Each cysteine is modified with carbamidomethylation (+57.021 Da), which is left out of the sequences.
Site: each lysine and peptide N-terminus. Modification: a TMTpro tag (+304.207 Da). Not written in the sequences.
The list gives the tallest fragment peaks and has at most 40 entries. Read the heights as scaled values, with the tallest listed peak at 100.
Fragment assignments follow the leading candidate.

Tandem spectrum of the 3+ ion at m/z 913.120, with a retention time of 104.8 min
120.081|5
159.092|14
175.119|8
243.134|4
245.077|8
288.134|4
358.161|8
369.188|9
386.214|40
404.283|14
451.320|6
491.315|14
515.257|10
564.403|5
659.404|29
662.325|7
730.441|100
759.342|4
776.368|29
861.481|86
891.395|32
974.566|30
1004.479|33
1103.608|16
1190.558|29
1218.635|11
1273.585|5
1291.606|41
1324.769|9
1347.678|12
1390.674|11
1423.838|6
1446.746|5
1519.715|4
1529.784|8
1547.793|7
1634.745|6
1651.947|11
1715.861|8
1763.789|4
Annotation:
y1 +R: 175.119
y3 +PN: 386.214
y4 +E: 515.257
y5 +F: 662.325
y6 +N: 776.368
y7 +D: 891.395
y8 +L: 1004.479
y9 +W: 1190.558
y10 +T: 1291.606
y11 +V: 1390.674
y12 +E: 1519.715
y13 +D: 1634.745
y14 +E: 1763.789
b1 +V: 404.283
b2 +S: 491.315
b4 +PA: 659.404
b5 +A: 730.441
b6 +M: 861.481
b7 +L: 974.566
b8 +E: 1103.608
b9 +D: 1218.635
b10 +E: 1347.678
b11 +V: 1446.746
b12 +T: 1547.793
y3-NH3: 369.188
y6-NH3: 759.342
y10-H2O: 1273.585
b12-H2O: 1529.784
b13-H2O: 1715.861
int LE: 243.134
int ED: 245.077
int TW: 288.134
int LED: 358.161
immonium F: 120.081
immonium W: 159.092
First choice: VSPAAMLEDEVTWLDNFEPNR (secure)
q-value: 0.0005; Precursor neutral mass: 2736.338 Da

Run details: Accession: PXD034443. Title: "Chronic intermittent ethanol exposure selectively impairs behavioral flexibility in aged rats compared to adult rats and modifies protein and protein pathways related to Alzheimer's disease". organism=Rattus norvegicus. The peptides come from proteins digested with trypsin. What were the spectra measured on? Q Exactive HF.